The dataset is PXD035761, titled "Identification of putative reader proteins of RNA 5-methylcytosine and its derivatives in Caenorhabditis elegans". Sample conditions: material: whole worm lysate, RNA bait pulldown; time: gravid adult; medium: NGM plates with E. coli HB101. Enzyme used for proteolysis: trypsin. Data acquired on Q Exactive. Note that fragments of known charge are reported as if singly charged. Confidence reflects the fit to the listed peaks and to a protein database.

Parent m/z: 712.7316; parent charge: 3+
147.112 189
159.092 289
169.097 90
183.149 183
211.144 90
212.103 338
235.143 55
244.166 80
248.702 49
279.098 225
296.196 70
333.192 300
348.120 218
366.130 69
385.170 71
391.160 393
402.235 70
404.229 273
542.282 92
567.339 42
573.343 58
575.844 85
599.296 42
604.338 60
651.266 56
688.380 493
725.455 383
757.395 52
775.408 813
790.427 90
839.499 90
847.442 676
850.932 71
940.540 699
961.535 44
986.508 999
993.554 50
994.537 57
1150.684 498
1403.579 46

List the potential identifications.
RLGVFN[+0.9840]SPNPLTNPLLSAPK (prob. 0.98)

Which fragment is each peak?
y1	147.112
y2	244.166
y4	402.235
y7	725.455
y8	839.499
y9	940.540
y11	1150.684
y11^2	575.844
b5	573.343
b6	688.380
b7	775.408
b9	986.508
b10^2	542.282
y11-17^2	567.339
y16-17^2	847.442
b7-18	757.395
int. AP	169.097
int. PL-28	183.149
int. PL	211.144
int. PN	212.103

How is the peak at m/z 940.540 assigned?
The signal at m/z 940.540 is annotated y9: the last 9 residues (TNPLLSAPK), charge 1+.

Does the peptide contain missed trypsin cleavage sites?
1, after R1.